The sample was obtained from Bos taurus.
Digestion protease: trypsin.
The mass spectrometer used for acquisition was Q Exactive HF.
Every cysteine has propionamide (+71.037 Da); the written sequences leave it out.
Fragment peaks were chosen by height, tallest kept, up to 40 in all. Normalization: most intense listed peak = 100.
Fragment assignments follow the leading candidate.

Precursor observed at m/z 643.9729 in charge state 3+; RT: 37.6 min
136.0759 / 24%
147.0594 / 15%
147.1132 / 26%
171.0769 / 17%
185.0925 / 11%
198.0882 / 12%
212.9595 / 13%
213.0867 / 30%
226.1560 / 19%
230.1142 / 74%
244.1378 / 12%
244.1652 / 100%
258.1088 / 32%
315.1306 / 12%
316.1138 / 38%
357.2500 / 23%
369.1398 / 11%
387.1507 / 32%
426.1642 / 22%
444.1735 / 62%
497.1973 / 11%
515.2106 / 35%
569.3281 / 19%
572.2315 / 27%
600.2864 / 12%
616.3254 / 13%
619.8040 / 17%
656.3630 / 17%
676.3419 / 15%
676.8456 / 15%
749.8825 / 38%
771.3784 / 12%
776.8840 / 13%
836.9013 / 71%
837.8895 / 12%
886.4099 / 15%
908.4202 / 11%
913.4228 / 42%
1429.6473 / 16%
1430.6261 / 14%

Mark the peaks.
147.1132 y1; 244.1652 y2; 357.2500 y3; 569.3281 y5; 656.3630 y6; 771.3784 y7; 886.4099 y8; 619.8040 y11++; 676.3419 y12++; 749.8825 y13++; 836.9013 y14++; 908.4202 y15++; 258.1088 b2; 226.1560 y2-H2O; 230.1142 a2; 185.0925 internal SP; 213.0867 internal PD; 676.8456 y12++ 13C

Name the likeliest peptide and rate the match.
NE(+14.02)CFLSHKDDSPDLPK (prob. 0.90)

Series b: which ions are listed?
b2.

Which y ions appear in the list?
y1, y2, y3, y5, y6, y7, y8, y11, y12, y13, y14 and y15.

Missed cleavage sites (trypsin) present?
The chain stayed uncut after K8, which makes 1.

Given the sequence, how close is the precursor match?
With a calculated m/z of 643.9719, the error comes to +1.6 ppm.